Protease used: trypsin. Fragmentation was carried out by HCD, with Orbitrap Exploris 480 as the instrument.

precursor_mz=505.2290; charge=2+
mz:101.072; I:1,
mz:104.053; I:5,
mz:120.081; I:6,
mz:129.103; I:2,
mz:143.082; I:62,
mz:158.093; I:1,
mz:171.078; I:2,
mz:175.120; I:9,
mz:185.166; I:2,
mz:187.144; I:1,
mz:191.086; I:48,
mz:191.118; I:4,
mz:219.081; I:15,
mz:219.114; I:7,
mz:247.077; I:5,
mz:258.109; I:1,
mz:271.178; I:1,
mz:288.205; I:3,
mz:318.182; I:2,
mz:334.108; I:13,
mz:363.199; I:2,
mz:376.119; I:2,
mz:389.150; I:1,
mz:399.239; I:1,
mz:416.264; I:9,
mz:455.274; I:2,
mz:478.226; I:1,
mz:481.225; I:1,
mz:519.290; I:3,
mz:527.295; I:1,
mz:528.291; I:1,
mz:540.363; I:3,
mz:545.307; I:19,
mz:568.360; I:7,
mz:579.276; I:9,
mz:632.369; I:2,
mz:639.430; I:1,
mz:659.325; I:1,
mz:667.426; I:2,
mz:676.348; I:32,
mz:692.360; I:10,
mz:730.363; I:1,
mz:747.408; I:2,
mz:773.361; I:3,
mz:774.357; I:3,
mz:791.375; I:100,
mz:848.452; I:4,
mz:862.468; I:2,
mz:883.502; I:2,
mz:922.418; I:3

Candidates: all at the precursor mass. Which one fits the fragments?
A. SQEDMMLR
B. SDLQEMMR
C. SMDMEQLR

Choice C, SMDMEQLR. b and y ions that find a matching peak: 3 for A, 2 for B and 9 for C.

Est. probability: 99%
Interpreted peaks: immonium Q (101.072); immonium M (104.053); y1-17 (158.093); y1 (175.120); a2 (191.086); b2 (219.081); internal MD (247.077); internal EQ (258.109); y2-17 (271.178); y2 (288.205); b3 (334.108); internal DME (376.119); internal MEQ (389.150); y3-17 (399.239); y3 (416.264); y4-18 (527.295); y4 (545.307); y5-17 (659.325); y5 (676.348); y6-18 (773.361); y6 (791.375); y7 (922.418)
Further peaks fit a co-eluting peptide: FAVITDTSR (2+), giving b2 (219.114); b3 (318.182); y3 (363.199); y4 (478.226); y5 (579.276); y6 (692.360); y8 (862.468)